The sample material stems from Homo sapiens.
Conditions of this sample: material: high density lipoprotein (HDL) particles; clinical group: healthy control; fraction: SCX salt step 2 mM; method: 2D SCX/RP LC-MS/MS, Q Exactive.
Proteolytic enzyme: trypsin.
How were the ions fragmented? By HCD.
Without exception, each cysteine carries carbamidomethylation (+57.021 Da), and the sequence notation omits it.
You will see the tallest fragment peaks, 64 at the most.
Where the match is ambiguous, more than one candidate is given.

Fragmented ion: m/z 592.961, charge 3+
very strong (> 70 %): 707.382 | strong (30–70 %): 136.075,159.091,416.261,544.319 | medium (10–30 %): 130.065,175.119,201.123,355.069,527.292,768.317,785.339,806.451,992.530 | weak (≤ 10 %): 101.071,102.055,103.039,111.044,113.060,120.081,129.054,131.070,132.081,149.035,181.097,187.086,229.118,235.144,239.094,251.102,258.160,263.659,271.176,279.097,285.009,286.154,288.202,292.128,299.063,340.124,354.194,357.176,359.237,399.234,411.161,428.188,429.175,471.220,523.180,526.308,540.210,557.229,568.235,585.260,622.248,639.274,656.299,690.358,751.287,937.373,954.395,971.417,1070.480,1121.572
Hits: {"N[Deamidated]LQNNAEWVYQGAIR": "95%"}
Mods: deamidation on N1 | Matched intensity: 76% | Cleavages seen: 13 of 14 | From protein: Apolipoprotein B-100 (APOB, P04114) | Protein positions: 4107-4121 | Organism: Homo sapiens | Order taken from the database: N1-L2
Peak labels: [(175.119, "y1"), (288.202, "y2"), (359.237, "y3"), (416.261, "y4"), (544.319, "y5"), (707.382, "y6"), (354.194, "y6++"), (806.451, "y7"), (992.530, "y8"), (1121.572, "y9"), (229.118, "b2"), (357.176, "b3"), (471.220, "b4"), (585.260, "b5"), (656.299, "b6"), (785.339, "b7"), (971.417, "b8"), (1070.480, "b9"), (271.176, "y2-NH3"), (399.234, "y4-NH3"), (527.292, "y5-NH3"), (690.358, "y6-NH3"), (568.235, "b5-NH3"), (639.274, "b6-NH3"), (768.317, "b7-NH3"), (954.395, "b8-NH3"), (201.123, "a2"), (258.160, "int. WV-CO"), (286.154, "int. WV"), (292.128, "int. YQ"), (428.188, "int. QNNA"), (429.175, "int. NNAE"), (101.071, "imm. Q"), (102.055, "imm. E"), (136.075, "imm. Y"), (159.091, "imm. W")]